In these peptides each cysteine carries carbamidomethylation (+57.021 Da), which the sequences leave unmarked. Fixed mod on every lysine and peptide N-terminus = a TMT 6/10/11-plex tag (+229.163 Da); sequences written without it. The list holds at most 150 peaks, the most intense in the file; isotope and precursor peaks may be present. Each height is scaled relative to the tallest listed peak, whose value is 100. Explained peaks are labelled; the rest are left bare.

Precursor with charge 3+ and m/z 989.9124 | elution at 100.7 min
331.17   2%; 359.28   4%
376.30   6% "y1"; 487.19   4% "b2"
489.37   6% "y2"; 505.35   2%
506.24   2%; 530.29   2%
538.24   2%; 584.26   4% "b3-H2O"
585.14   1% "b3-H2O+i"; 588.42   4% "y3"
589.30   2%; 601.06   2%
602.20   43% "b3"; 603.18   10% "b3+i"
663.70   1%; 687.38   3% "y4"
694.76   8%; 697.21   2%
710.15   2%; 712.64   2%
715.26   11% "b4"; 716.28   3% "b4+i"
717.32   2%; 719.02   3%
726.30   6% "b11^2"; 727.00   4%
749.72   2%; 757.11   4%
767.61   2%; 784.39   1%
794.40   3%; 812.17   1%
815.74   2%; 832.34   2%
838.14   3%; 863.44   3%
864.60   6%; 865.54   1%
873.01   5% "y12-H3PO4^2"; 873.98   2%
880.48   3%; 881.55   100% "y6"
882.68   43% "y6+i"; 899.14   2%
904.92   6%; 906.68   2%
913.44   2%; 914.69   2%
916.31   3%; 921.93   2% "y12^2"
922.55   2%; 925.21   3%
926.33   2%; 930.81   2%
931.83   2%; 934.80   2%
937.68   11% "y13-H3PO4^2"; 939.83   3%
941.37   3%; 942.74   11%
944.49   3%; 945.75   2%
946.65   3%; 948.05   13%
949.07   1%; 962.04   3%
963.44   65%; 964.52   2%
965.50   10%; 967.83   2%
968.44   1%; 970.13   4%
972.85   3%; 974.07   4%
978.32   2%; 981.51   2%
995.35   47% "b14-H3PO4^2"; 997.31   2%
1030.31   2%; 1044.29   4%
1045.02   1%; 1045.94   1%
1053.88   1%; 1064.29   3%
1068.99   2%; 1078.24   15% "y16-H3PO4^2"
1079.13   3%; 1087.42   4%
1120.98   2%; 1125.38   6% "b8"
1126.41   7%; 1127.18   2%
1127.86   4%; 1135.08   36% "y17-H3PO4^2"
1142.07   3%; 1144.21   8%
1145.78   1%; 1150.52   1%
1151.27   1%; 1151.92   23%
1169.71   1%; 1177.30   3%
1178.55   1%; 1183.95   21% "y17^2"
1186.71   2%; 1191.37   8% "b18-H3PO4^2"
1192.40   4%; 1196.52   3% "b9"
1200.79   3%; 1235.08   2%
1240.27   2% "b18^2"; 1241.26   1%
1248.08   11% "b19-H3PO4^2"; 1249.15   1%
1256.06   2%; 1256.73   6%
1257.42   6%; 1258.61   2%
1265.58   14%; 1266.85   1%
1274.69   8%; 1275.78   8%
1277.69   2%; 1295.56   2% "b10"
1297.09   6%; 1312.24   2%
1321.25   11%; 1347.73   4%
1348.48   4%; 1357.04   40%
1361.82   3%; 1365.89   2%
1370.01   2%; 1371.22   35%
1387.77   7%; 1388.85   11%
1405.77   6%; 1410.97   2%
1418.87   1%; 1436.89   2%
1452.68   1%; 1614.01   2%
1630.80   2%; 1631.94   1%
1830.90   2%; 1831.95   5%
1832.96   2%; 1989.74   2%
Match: EQDLPLAEAVRPKT(+79.97)PPVVIK
Match probability: 0.99
Also possible: none close
Modified residues: phosphorylation on T14
Elemental formula: C124[13C]12H231N29[15N]3O38P
Theoretical neutral mass: 2966.7178 Da
Precursor error: -0.8 ppm
Matched intensity: 43%
Organism: Homo sapiens
Stretches of unproven order: E1-Q2, P5-E8, P12-T14

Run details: Taxon: Homo sapiens. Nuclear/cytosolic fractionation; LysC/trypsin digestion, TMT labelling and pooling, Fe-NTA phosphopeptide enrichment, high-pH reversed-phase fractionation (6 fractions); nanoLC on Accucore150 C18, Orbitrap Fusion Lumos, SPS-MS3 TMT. Sample conditions: strain: HEK293T; material: cells; extract: phosphopeptide enrichment (Fe-NTA); fraction: 1. Proteins were digested with trypsin. Peptides were fragmented with CID and the spectra were recorded on Orbitrap Fusion Lumos. Expect fragment mass errors of up to 0.5 m/z.